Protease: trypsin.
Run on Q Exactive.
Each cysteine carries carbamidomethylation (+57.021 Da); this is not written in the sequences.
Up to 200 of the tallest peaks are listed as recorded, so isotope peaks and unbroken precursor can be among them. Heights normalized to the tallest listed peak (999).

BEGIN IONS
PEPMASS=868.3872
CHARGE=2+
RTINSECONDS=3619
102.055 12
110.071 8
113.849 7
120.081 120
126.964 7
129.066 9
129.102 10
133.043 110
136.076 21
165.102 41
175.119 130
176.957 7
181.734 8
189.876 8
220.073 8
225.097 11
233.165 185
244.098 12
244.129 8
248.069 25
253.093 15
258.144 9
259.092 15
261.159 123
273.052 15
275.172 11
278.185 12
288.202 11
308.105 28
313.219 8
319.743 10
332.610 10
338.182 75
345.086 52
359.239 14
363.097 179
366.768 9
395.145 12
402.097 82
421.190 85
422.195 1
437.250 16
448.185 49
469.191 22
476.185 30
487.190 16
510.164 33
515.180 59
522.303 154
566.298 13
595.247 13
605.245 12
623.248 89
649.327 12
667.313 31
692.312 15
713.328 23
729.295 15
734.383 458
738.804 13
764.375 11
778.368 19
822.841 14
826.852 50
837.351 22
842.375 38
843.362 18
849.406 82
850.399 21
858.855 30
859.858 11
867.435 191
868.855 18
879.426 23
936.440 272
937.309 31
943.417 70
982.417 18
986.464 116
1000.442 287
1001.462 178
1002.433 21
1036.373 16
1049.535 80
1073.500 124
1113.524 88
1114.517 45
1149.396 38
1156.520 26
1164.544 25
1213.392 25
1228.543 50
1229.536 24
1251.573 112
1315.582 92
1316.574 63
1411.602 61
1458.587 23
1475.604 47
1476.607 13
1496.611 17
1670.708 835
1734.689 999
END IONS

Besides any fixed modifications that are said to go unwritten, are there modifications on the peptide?
Reportable modification: yes; oxidation on M10.

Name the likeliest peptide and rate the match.
IFCSDIGTEM(ox)EVYR, firm

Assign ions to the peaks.
y1 175.12; y2 338.18; y3 437.25; y4 566.30; y5 713.33; y6 842.38; y7 943.42; y8 1000.44; y9 1113.52; y10 1228.54; y11 1315.58; y12 1475.60; b2 261.16; b3 421.19; b5 623.25; y5-CH4SO 649.33; y6-CH4SO 778.37; y7-CH4SO 879.43; y8-CH4SO 936.44; y10-CH4SO 1164.54; y12-NH3 1458.59; a2 233.17; int CSD-H2O 345.09; int CSD 363.10; int FCSD 510.16; immonium E 102.06; immonium F 120.08; immonium C(cam) 133.04; immonium Y 136.08; b3 isotope 422.20; y9 isotope 1114.52; y10 isotope 1229.54; y11 isotope 1316.57; y12 isotope 1476.61

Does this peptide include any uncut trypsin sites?
None were missed.

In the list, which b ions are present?
b2, b3 and b5.

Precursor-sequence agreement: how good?
With a calculated m/z of 868.3869, the error comes to +0.3 ppm.